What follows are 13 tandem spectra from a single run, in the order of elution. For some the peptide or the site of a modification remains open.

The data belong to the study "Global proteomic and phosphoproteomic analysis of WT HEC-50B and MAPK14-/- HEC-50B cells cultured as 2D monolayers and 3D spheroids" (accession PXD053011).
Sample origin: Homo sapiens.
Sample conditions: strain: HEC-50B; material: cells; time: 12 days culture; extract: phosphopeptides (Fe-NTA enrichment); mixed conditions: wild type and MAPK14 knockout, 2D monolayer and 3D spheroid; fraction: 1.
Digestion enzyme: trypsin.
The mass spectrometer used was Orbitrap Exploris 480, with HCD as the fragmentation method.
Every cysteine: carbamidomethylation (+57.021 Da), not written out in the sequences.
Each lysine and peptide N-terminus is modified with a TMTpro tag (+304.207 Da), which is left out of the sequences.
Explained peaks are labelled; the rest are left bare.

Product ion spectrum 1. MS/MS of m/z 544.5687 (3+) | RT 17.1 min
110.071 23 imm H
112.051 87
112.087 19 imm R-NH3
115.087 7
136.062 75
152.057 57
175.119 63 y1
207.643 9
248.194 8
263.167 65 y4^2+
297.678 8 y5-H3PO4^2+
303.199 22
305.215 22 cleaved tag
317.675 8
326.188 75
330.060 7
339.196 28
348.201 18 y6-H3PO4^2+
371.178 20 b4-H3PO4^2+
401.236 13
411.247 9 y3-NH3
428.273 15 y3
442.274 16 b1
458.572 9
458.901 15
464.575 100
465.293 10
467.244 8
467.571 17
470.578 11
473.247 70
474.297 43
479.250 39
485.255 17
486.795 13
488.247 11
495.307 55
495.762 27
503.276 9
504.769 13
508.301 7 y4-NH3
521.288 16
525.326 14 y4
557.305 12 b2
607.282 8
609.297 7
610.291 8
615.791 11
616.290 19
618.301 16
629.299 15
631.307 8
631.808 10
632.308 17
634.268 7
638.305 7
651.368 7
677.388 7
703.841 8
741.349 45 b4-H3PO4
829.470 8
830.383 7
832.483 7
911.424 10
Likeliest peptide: HDS[+79.9663]DTS[+79.9663]PPRR
Conf.: very high, 98%
Modified residues: phosphorylation on S3 and phosphorylation on S6 | Formula: C54[13C]7H101N19[15N]2O27P2 | Precursor mass error: +1.0 ppm | Measured neutral mass: 1630.684 Da | Residues whose order the peaks leave open: S3-S6, P8-R9

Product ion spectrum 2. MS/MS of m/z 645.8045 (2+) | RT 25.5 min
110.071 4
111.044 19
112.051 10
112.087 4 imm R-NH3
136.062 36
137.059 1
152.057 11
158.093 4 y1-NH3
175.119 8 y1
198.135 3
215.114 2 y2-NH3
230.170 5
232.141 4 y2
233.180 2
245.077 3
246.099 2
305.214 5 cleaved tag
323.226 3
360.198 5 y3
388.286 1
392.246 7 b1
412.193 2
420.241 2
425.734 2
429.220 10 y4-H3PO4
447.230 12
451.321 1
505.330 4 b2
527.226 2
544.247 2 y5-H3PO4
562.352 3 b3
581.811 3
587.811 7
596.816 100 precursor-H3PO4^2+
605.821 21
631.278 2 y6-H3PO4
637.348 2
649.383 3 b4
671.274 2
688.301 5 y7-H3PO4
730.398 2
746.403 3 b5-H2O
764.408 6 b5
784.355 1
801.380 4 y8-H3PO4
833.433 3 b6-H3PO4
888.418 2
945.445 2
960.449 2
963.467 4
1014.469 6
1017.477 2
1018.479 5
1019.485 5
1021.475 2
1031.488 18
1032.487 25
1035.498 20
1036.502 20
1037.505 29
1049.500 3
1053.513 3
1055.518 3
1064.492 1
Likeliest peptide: SIGSDS[+79.9663]QGR
Conf.: high, 90%
Competing matches: SIGS[+79.9663]DSQGR (very low, 5%)
The peaks do not settle the modification site.
Modified residues: phosphorylation on S6 | Formula: C42[13C]7H85N14[15N]2O22P | Precursor mass error: +0.5 ppm | Measured neutral mass: 1289.594 Da | Residues whose order the peaks leave open: none

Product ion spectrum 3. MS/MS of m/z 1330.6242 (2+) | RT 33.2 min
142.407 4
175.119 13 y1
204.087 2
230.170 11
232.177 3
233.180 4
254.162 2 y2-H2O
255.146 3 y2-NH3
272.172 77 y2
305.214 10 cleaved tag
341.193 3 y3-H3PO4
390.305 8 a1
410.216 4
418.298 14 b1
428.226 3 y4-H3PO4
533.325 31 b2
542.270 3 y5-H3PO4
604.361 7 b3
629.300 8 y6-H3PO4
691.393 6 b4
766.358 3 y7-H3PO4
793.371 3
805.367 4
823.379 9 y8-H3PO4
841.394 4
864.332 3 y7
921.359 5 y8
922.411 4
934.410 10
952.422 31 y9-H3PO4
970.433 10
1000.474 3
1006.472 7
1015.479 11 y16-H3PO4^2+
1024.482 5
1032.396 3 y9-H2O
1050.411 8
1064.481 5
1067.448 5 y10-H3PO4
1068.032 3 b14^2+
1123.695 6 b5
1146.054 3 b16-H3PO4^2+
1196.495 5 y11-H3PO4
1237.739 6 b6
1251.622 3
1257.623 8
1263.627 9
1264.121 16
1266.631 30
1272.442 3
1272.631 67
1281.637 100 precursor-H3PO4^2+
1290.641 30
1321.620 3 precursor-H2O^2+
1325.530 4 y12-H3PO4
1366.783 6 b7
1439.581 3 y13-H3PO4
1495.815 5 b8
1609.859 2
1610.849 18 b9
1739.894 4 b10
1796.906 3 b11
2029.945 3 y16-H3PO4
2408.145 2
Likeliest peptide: IDASKNEEDEGHSNSS[+79.9663]PR
Conf.: very high, 98%
Modified residues: phosphorylation on S16 | Formula: C93[13C]14H173N28[15N]4O44P | Precursor mass error: -1.3 ppm | Measured neutral mass: 2659.234 Da | Residues whose order the peaks leave open: H12-N14, S15-S16

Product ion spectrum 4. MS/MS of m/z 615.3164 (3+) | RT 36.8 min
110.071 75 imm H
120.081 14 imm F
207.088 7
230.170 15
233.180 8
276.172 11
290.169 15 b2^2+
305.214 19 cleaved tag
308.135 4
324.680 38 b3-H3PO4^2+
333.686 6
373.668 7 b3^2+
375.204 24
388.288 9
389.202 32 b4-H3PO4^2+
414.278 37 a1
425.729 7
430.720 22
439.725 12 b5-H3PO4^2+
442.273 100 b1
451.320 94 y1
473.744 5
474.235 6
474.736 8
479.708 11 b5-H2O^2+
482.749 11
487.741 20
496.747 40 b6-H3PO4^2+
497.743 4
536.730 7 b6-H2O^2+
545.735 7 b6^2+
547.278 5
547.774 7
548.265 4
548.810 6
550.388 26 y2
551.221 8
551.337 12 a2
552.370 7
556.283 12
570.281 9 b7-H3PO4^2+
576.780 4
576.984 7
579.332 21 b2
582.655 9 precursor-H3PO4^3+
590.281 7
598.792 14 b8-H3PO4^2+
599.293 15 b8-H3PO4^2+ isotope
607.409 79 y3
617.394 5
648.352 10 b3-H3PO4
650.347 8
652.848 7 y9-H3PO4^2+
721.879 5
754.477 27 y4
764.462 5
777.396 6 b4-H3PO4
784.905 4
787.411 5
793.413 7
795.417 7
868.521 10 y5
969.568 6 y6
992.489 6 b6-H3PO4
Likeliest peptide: HHS[+79.9663]ETNFGVK
Conf.: very high, 99%
Modified residues: phosphorylation on S3 | Formula: C66[13C]14H125N18[15N]4O25P | Precursor mass error: -0.1 ppm | Measured neutral mass: 1842.927 Da | Residues whose order the peaks leave open: none

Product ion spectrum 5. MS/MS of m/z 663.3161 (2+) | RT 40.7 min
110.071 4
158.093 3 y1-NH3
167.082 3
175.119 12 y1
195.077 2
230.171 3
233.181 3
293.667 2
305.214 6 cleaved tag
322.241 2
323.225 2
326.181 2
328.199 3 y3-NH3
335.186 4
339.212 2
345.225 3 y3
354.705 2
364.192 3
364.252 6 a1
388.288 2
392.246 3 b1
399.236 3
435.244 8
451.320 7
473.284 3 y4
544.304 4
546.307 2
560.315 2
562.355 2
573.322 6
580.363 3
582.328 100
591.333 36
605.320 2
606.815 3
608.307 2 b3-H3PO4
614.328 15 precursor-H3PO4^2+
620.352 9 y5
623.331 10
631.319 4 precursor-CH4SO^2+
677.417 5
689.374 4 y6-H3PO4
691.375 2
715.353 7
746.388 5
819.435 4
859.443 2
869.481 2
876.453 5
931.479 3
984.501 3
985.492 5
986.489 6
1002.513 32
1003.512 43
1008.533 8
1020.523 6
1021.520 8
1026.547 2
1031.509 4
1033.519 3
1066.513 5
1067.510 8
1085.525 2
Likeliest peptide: SM[+15.9949]S[+79.9663]FQGIR
Conf.: high, 85%
Modified residues: oxidation on M2 and phosphorylation on S3 | Formula: C47[13C]7H90N13[15N]2O19PS | Precursor mass error: +0.4 ppm | Measured neutral mass: 1324.618 Da | Residues whose order the peaks leave open: M2-S3, G6-I7

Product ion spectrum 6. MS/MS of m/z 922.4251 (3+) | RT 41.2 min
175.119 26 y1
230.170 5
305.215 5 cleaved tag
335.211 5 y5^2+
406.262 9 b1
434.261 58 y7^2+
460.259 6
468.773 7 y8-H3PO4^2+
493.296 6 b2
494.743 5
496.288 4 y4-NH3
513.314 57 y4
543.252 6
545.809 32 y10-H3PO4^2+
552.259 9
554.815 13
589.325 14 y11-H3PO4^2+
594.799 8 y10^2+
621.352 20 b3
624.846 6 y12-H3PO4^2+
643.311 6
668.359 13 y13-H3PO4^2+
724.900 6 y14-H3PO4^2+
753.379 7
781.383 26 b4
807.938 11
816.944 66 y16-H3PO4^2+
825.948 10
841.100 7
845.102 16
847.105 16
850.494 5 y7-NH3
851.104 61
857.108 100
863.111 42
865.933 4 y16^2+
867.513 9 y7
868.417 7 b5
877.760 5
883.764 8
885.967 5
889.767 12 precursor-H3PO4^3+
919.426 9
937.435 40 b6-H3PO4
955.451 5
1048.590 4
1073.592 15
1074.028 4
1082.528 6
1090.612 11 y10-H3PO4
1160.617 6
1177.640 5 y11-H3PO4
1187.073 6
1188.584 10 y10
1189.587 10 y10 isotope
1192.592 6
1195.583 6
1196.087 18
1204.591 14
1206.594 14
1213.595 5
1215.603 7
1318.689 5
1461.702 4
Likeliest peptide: TSQCSS[+79.9663]PSLSASPGS[+79.9663]PTRPQIR
Conf.: very high, 98%
Modified residues: phosphorylation on S6 and phosphorylation on S15 | Formula: C101[13C]7H184N32[15N]2O44P2S | Precursor mass error: -1.5 ppm | Measured neutral mass: 2764.253 Da | Residues whose order the peaks leave open: P7-S12, P13-S15, P16-T17, P19-I21

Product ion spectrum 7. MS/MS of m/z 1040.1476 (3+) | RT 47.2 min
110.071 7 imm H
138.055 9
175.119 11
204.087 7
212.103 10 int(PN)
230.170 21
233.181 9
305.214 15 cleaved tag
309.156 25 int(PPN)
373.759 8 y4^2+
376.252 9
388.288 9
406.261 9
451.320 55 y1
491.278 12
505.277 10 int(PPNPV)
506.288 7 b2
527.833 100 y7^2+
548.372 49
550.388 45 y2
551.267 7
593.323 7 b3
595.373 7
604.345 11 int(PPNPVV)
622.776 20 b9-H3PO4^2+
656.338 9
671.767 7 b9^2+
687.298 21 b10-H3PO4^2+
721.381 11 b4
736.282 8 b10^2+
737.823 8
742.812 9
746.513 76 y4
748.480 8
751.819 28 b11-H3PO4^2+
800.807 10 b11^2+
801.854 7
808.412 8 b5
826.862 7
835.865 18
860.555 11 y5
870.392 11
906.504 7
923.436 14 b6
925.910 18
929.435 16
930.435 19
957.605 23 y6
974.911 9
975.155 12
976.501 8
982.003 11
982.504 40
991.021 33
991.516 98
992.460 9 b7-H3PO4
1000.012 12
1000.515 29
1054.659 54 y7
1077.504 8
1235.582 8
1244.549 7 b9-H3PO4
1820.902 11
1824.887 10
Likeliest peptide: SNSQSDS[+79.9663]HDEEVS[+79.9663]PTPPNPVVK
Conf.: moderate, 65%
Competing matches: SNSQSDS[+79.9663]HDEEVSPT[+79.9663]PPNPVVK (very low, 30%)
The peaks do not settle the modification site.
Measured neutral mass: 3117.421 Da

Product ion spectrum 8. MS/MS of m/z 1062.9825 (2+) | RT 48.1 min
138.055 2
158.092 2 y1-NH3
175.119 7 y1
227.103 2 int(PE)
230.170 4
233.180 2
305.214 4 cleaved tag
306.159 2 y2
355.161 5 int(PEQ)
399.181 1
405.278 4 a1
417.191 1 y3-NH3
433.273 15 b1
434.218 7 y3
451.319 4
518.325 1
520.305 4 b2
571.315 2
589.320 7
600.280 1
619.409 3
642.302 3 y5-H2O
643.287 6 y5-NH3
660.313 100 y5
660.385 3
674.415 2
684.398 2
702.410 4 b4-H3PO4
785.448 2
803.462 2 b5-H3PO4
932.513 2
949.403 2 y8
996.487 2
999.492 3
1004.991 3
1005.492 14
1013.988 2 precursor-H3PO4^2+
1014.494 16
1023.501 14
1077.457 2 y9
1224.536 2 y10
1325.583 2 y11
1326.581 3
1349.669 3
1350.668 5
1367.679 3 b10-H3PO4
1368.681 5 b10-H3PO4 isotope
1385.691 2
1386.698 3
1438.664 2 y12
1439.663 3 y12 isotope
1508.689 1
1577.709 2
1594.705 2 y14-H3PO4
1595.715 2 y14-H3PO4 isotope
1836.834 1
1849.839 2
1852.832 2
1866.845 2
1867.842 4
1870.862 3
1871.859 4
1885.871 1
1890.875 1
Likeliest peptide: QSS[+79.9663]LTFQSSDPEQMR
Conf.: high, 95%
Modified residues: phosphorylation on S3 | Formula: C79[13C]7H139N22[15N]2O34PS | Precursor mass error: -0.7 ppm | Measured neutral mass: 2123.950 Da | Residues whose order the peaks leave open: S8-D10, P11-E12

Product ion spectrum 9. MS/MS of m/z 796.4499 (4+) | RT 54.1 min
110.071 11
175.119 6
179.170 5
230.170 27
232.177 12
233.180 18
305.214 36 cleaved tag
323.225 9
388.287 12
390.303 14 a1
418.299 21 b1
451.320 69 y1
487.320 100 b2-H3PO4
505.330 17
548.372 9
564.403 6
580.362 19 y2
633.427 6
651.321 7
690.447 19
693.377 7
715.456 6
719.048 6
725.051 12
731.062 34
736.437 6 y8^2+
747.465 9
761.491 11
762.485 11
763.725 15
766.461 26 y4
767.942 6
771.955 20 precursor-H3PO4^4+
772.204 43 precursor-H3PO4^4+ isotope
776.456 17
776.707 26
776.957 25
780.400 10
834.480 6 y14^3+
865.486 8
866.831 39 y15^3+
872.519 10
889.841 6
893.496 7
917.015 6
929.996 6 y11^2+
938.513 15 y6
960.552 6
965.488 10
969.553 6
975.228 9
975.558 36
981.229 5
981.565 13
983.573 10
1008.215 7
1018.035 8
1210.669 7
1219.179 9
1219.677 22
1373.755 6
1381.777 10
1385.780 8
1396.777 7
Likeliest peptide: IS[+79.9663]PPIKEEETKGDSVEK
Conf.: very high, 98%
Modified residues: phosphorylation on S2 | Formula: C113[13C]28H237N24[15N]8O46P | Precursor mass error: +2.4 ppm | Measured neutral mass: 3181.770 Da | Residues whose order the peaks leave open: P4-K6, T10-K11, G12-D13, S14-V15

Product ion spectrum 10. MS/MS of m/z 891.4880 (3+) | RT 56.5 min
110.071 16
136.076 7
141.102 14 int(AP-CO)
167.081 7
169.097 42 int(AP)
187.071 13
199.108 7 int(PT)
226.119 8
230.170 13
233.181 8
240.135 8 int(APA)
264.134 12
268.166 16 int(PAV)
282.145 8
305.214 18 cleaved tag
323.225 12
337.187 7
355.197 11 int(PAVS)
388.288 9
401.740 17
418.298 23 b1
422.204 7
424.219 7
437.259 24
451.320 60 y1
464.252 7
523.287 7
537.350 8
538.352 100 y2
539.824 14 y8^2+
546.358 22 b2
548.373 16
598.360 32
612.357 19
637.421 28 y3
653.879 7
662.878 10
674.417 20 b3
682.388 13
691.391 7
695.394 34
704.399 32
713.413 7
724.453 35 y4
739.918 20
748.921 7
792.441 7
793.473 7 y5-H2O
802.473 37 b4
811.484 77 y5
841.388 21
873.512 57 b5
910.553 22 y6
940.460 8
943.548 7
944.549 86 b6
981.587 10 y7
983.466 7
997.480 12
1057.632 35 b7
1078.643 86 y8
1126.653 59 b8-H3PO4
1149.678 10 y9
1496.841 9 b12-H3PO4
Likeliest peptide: LQQQAALS[+79.9663]PTTAPAVSSVSK
Conf.: very high, 98%
Modified residues: phosphorylation on S8 | Formula: C101[13C]14H197N26[15N]4O39P | Precursor mass error: -0.8 ppm | Measured neutral mass: 2671.442 Da | Residues whose order the peaks leave open: S8-T11

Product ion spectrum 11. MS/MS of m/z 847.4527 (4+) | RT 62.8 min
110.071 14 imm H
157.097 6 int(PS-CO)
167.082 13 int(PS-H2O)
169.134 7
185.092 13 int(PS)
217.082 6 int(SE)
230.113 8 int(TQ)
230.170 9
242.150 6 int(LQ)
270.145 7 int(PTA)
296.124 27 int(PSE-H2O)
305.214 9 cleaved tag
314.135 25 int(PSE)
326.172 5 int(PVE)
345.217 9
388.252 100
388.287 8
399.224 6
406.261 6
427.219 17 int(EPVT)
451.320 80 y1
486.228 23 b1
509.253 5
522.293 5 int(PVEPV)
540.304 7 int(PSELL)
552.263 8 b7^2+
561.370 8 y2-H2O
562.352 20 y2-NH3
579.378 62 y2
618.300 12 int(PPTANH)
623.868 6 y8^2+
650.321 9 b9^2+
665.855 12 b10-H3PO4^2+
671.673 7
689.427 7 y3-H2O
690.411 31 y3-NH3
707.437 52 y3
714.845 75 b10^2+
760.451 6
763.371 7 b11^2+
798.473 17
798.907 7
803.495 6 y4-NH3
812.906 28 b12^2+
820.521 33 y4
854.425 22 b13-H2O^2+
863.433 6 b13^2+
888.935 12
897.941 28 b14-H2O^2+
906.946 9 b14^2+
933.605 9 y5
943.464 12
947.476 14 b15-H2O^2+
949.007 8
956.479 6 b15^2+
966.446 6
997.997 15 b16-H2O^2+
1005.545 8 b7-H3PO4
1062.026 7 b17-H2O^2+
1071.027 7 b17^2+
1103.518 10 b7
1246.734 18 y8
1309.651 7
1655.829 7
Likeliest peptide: T[+79.9663]PPTANHPVEPVTSVTQPSELLQQK
Conf.: high, 90%
Competing matches: TPPT[+79.9663]ANHPVEPVTSVTQPSELLQQK (very low, 10%)
The peaks do not settle the modification site.
Modified residues: phosphorylation on T1 | Formula: C134[13C]14H243N34[15N]4O49P | Precursor mass error: +1.1 ppm | Measured neutral mass: 3385.782 Da | Residues whose order the peaks leave open: P2-H7, P8-V9, T16-Q17, P18-E20

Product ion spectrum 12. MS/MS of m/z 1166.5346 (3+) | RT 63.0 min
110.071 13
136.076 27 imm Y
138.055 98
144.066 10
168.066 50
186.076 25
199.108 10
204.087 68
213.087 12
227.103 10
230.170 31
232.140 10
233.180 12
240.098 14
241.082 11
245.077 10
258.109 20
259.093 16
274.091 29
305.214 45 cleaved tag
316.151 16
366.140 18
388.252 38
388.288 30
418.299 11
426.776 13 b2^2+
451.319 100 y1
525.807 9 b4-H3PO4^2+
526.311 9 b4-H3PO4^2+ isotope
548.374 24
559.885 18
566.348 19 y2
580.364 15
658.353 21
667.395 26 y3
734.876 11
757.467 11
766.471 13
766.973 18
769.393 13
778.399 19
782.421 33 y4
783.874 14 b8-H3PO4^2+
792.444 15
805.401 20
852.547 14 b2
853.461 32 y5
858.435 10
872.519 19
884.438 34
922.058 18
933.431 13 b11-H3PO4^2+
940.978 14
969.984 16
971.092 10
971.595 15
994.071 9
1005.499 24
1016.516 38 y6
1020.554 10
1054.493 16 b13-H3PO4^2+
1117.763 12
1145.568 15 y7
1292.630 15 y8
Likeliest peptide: KDS[+79.9663]EGYS[+79.9663]ESPDLEFEYADTDK
Conf.: low, 55%
Competing matches: KDS[+79.9663]EGY[+79.9663]SESPDLEFEYADTDK (very low, 20%); KDS[+79.9663]EGYSES[+79.9663]PDLEFEYADTDK (very low, 15%)
The peaks do not settle the modification site.
Measured neutral mass: 3496.582 Da

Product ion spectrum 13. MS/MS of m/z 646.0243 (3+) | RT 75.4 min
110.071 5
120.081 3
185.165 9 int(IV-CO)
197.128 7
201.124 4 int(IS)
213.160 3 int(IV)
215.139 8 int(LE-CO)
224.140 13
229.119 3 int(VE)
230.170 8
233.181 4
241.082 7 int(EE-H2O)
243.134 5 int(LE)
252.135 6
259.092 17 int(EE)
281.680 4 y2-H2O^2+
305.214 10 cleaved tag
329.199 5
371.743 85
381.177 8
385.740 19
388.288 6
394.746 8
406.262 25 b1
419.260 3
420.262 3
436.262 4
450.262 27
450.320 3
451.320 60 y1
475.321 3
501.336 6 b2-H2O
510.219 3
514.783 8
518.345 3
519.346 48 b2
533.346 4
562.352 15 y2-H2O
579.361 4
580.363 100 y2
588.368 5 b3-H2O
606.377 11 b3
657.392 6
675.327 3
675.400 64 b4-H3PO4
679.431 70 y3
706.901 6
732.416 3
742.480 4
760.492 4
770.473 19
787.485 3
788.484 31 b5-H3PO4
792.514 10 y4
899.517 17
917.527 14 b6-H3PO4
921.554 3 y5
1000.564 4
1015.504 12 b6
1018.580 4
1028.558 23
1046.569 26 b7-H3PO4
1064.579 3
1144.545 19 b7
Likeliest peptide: TISS[+79.9663]LEEIVEK
Conf.: very high, 98%
Modified residues: phosphorylation on S4 | Formula: C70[13C]14H145N14[15N]4O30P | Precursor mass error: +2.5 ppm | Measured neutral mass: 1935.051 Da | Residues whose order the peaks leave open: S4-E6